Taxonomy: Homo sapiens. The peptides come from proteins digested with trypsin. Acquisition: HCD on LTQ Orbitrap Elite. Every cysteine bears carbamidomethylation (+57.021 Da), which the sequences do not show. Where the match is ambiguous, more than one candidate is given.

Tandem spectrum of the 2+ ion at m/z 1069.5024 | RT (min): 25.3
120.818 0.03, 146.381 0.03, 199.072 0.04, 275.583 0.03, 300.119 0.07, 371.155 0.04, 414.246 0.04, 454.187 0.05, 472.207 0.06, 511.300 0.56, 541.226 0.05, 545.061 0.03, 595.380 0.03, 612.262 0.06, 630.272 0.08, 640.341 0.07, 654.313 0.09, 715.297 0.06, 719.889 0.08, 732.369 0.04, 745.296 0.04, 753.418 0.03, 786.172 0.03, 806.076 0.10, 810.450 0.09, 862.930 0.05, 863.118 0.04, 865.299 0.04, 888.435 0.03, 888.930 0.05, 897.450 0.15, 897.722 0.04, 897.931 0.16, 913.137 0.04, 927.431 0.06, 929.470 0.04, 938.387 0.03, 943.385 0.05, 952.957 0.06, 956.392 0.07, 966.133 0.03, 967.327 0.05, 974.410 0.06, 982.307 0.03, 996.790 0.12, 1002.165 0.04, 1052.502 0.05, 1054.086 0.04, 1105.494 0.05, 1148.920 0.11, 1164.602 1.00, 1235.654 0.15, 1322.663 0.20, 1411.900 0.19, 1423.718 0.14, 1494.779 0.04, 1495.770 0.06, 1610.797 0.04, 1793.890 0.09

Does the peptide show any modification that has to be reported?
No, there is none to report.

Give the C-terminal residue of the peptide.
R, that is, arginine.

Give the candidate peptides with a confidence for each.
{"DTQPSDATSAPGAEGLEPPAAR": "99%"}

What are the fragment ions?
199.072 = b2-H2O | 300.119 = internal-PSD | 371.155 = internal-PSDA | 414.246 = y4 | 472.207 = internal-PSDAT | 511.300 = y5 | 640.341 = y6 | 715.297 = b7 | 753.418 = y7 | 810.450 = y8 | 888.435 = y19-H2O++ | 888.930 = y19-NH3++ | 897.450 = y19++ | 952.957 = y20-NH3++ | 956.392 = b10-H2O | 974.410 = b10 | 1164.602 = y12 | 1235.654 = y13 | 1322.663 = y14 | 1423.718 = y15 | 1494.779 = y16 | 1495.770 = y16 isotope | 1793.890 = y19